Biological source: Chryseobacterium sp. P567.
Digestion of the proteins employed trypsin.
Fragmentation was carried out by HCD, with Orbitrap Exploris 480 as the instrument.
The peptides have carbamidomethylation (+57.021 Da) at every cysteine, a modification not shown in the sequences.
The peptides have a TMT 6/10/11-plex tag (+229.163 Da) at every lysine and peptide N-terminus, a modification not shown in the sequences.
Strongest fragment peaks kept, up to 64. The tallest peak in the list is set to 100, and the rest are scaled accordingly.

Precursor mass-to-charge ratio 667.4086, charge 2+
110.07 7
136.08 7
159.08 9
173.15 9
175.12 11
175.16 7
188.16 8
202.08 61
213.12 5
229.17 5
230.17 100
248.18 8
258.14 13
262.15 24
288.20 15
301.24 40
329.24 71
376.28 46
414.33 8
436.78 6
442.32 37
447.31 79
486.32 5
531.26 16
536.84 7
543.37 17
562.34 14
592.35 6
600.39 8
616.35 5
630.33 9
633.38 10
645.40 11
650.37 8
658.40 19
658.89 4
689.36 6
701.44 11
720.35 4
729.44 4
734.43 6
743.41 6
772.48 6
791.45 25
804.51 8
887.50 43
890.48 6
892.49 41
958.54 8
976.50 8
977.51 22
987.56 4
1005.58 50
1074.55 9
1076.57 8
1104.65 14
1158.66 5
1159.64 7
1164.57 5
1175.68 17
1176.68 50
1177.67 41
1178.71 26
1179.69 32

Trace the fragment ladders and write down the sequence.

Precursor m/z 667.4086, charge 2+, neutral mass 1332.803 Da.

We read the y series from the C-terminus, starting from water plus a proton (19.018):
y1 376.28: +357.26 = K(+229.16)
y2 447.31: +71.03 = A
y3 562.34: +115.03 = D
y4 633.38: +71.04 = A
y5 734.43: +101.05 = T
y6 791.45: +57.02 = G
y7 892.49: +101.04 = T
y8 1005.58: +113.09 = L/I
Intact peptide (MH+) less the final y ion: 328.23 = V with the terminal +229.16

b series from the N-terminal end, starting value H+ (1.007):
b1 329.24: +328.23 = V with the terminal +229.16
b2 442.32: +113.08 = L/I
b3 543.37: +101.05 = T
b4 600.39: +57.02 = G
b5 701.44: +101.05 = T
b6 772.48: +71.04 = A
b7 887.50: +115.02 = D
b8 958.54: +71.04 = A
From the final b ion to the full peptide (MH+, water subtracted): 357.26 = K(+229.16)

VITGTADAK, calculated mass 1332.802 Da, is the peptide that was matched. The mass differences alone cannot distinguish L from I.

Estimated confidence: confident
Interpreted peaks:
| m/z | ion |
|---|---|
| 159.08 | int TG |
| 230.17 | whole tag |
| 301.24 | a1 |
| 329.24 | b1 |
| 376.28 | y1 |
| 414.33 | a2 |
| 442.32 | b2 |
| 447.31 | y2 |
| 543.37 | b3 |
| 562.34 | y3 |
| 600.39 | b4 |
| 616.35 | y4-NH3 |
| 633.38 | y4 |
| 658.40 | prec-H2O^2 |
| 658.89 | prec-NH3^2 |
| 701.44 | b5 |
| 734.43 | y5 |
| 772.48 | b6 |
| 791.45 | y6 |
| 887.50 | b7 |
| 892.49 | y7 |
| 958.54 | b8 |
| 987.56 | y8-H2O |
| 1005.58 | y8 |